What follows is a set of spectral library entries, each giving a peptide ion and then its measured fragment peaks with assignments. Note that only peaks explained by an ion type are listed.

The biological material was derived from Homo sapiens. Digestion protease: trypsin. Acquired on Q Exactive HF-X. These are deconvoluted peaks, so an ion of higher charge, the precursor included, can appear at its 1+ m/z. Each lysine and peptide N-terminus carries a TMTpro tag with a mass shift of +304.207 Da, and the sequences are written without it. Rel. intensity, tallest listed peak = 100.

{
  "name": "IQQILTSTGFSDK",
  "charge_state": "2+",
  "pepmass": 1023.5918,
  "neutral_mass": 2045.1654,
  "data": [[120.081,2,"Imm-F"],[305.215,28,"tag ion"],[390.304,19,"a1"],[418.300,41,"b1"],[451.321,100,"y1"],[518.364,2,"a2"],[546.359,11,"b2"],[646.423,3,"a3"],[653.380,6,"y3"],[674.418,18,"b3"],[759.506,5,"a4"],[787.502,17,"b4"],[800.449,3,"y4"],[857.470,6,"y5"],[900.586,10,"b5"],[958.518,6,"y6"],[1001.633,5,"b6"],[1045.558,5,"y7"],[1070.652,3,"b7-H2O"],[1146.597,9,"y8"],[1259.682,8,"y9"],[1372.767,3,"y10"]]
}
ID confidence: very strong

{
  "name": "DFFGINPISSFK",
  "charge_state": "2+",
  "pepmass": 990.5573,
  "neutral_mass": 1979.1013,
  "data": [[120.081,5,"Imm-F"],[183.150,9,"int(PI-CO)"],[211.145,3,"int(PI)"],[285.156,4,"int(GIN)"],[298.176,5,"int(PIS)"],[305.215,21,"tag ion"],[325.188,6,"int(INP)"],[352.166,4,"int(FFG)"],[420.242,79,"b1"],[451.321,52,"y1"],[539.316,19,"a2"],[567.312,40,"b2"],[598.390,30,"y2"],[685.422,35,"y3"],[686.385,22,"a3"],[714.380,46,"b3"],[754.445,4,"y4-H2O"],[771.402,95,"b4"],[772.454,62,"y4"],[856.491,36,"a5"],[884.485,54,"b5"],[885.546,6,"y5"],[964.582,6,"y6-H2O"],[970.535,13,"a6"],[980.515,3,"b6-H2O"],[982.592,73,"y6"],[998.529,100,"b6"],[1095.581,11,"b7"],[1096.637,25,"y7"],[1180.674,6,"a8"],[1208.667,12,"b8"],[1277.688,3,"b9-H2O"],[1295.699,4,"b9"],[1364.724,3,"b10-H2O"],[1413.809,4,"y10"],[1560.876,3,"y11"],[1980.111,14,"prec"]]
}
ID confidence: very strong

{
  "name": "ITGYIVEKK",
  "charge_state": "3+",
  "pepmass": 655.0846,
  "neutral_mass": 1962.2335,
  "data": [[136.076,28,"Imm-Y"],[305.214,78,"tag ion"],[322.140,13,"int(TGY)"],[390.305,44,"a1"],[418.299,95,"b1"],[451.321,100,"y1"],[519.348,18,"b2"],[556.369,9,"y4^2+"],[576.368,32,"b3"],[711.438,16,"a4"],[739.433,56,"b4"],[852.520,48,"b5"],[883.623,20,"y2"],[951.590,39,"b6"],[1012.668,18,"y3"],[1080.626,23,"b7"],[1111.733,27,"y4"],[1224.820,9,"y5"],[1545.954,38,"y8"]]
}
ID confidence: very strong

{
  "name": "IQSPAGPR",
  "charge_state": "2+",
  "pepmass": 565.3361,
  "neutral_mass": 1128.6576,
  "data": [[112.087,10,"Imm-R-NH3"],[158.093,11,"y1-NH3"],[175.119,39,"y1"],[255.145,26,"y2-NH3"],[256.130,6,"int(SPA)"],[272.173,6,"y2"],[305.214,64,"tag ion"],[312.167,25,"y3-NH3"],[329.194,6,"y3"],[390.304,41,"a1"],[418.299,100,"b1"],[480.257,22,"y5-NH3"],[497.284,19,"y5"],[546.358,15,"b2"],[567.291,6,"y6-NH3"],[584.316,9,"y6"],[615.383,8,"b3-H2O"],[633.390,23,"b3"],[712.376,18,"y7"],[773.491,6,"a5"],[801.483,8,"b5"],[858.507,6,"b6"]]
}
ID confidence: very strong